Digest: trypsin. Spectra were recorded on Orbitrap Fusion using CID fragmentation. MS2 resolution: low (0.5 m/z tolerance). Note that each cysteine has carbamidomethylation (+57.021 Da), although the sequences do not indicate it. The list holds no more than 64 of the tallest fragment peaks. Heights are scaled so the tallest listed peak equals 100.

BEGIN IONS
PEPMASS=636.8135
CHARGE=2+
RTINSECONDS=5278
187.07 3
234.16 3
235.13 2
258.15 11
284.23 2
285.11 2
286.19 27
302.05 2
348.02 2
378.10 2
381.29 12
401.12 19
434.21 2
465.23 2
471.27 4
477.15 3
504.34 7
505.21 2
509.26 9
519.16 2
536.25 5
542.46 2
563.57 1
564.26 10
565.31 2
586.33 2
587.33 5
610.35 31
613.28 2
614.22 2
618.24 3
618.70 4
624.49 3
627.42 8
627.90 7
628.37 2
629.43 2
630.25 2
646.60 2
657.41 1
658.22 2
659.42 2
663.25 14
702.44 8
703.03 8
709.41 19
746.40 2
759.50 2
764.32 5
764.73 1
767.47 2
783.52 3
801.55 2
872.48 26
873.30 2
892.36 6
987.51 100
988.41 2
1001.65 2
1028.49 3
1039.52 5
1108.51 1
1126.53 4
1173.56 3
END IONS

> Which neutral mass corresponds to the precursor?
It is 1271.612 Da, since (m/z − 1.00728) × 2 gives that value.

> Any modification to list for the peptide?
Modifications to report: none.

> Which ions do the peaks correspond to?
ion	m/z
y2	234.16
y3	381.29
y4	509.26
y5	610.35
y6	709.41
y7	872.48
y8	987.51
y9	1173.56
y9++	587.33
b2	286.19
b3	401.12
b4	564.26
b5	663.25
b6	764.32
b7	892.36
b8	1039.52
b9	1126.53
a2	258.15
a4	536.25
prec-H2O++	627.90
b4 13C	565.31
y7 13C	873.30
y8 13C	988.41

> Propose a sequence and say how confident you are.
- VWDYVTQFSK, probability 99%